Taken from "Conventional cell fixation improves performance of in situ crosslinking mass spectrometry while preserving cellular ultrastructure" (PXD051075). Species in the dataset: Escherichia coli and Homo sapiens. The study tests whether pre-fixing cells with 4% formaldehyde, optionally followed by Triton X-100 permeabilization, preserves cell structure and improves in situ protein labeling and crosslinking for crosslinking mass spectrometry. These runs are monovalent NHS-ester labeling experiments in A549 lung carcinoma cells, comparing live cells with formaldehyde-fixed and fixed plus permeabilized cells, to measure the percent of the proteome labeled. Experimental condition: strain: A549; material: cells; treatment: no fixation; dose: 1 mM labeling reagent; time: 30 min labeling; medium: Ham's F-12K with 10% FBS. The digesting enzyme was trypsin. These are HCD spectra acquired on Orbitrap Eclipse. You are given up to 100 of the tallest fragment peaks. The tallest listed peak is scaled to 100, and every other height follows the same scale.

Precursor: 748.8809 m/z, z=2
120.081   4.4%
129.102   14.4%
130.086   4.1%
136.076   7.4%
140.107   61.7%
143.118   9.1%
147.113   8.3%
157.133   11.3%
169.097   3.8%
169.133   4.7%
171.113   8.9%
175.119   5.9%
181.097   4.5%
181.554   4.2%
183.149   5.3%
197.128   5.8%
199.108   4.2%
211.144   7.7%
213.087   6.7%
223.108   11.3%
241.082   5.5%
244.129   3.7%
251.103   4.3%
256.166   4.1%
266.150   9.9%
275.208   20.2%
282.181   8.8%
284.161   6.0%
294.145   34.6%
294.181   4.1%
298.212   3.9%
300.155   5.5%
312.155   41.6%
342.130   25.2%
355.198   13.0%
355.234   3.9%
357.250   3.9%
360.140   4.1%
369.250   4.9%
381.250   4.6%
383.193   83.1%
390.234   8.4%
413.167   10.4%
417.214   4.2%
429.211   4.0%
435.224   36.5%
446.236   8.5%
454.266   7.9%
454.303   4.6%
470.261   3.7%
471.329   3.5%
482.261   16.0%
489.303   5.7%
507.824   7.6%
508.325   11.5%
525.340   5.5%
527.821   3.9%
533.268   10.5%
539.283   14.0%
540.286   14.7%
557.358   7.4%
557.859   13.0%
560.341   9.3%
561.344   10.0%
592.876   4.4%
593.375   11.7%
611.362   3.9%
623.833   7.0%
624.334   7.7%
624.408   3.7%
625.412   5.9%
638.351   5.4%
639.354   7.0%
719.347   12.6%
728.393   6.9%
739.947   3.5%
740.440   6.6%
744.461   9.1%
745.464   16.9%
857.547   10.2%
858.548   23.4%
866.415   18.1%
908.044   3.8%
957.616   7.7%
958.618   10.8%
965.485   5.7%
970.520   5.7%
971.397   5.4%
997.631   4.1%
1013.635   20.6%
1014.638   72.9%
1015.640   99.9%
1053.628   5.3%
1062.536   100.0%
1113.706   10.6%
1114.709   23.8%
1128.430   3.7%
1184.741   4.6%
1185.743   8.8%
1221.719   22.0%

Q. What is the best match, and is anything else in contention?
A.
- SYK(prop)PVFWSPSSR, 0.90

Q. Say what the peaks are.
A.
mz,ion
1062.536,y9
435.224,b3
866.415,y7
719.347,y6
223.108,a2
533.268,y5
446.236,y4
624.334,y10²⁺ iso1
136.076,imm Y
623.833,y10²⁺
175.119,y1
965.485,y8
120.081,imm F
251.103,b2
417.214,b3-H2O
429.211,y4-NH3

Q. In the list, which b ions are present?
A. b2 and b3.

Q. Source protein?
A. Isoleucine--tRNA ligase, mitochondrial (IARS2, Q9NSE4, Homo sapiens), residues 239 to 250.